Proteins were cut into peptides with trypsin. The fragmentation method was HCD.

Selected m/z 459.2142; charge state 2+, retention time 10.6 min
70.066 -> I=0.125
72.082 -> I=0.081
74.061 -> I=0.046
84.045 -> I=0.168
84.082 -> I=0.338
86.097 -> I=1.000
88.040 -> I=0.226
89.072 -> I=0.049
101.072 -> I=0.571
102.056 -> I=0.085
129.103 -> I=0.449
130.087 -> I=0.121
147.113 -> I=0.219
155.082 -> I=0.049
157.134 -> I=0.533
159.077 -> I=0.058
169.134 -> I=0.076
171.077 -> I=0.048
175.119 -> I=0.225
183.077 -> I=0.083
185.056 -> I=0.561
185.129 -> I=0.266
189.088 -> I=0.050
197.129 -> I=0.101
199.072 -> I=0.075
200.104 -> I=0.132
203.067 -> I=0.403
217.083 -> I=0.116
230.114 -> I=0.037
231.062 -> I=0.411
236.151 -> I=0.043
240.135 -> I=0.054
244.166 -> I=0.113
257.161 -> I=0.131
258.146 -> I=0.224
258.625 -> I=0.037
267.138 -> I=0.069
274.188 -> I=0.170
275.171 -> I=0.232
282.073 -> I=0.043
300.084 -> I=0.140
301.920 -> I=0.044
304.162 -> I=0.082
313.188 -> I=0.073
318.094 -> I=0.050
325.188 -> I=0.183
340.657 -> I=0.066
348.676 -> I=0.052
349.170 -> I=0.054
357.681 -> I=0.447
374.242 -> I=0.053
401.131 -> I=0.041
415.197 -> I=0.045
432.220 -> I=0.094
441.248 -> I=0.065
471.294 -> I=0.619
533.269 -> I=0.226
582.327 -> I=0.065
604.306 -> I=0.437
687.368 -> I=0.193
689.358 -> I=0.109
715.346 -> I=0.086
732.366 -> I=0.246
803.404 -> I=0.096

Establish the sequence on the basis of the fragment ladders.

The precursor's neutral mass is 916.414 Da, given m/z 459.2142 and charge 2+.

From the C-terminus, the y series, with water plus one proton (19.018) as its origin:
y1 147.113: +128.095 = K
y2 275.171: +128.058 = Q
y3 374.242: +99.071 = V
y4 471.294: +97.052 = P
y6 687.368: +216.074 = a gap that fits D + T, or E + S (order open)
Between the last y ion and the whole peptide (MH+): 230.05 = a mass that would fit D + D

From the N-terminus, the b series, with one proton (1.007) as its origin:
b2 231.062: +230.055 = a mass that would fit D + D
b3 318.094: +87.032 = S

Between the cleavages of b 318.094 and y 471.294, by the precursor mass: 129.04 = E

Result: <gap 230.055>SEPVQK, incomplete where a mass is shown.

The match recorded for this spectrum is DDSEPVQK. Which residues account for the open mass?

DD weighs 230.054, for the gap of 230.055.
Its calculated mass is 916.414 Da, and the precursor gives 916.414.

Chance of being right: 99%
Explained peaks:
147.113 → y1
275.171 → y2
374.242 → y3
471.294 → y4
236.151 → y4++
687.368 → y6
231.062 → b2
318.094 → b3
129.103 → y1-H2O
130.087 → y1-NH3
257.161 → y2-H2O
258.146 → y2-NH3
582.327 → y5-H2O
300.084 → b3-H2O
88.040 → a1
203.067 → a2
325.188 → internal PVQ
70.066 → Imm-P
72.082 → Imm-V
84.045 → Imm-E-H2O
84.082 → Imm-K-NH3
101.072 → Imm-Q
102.056 → Imm-E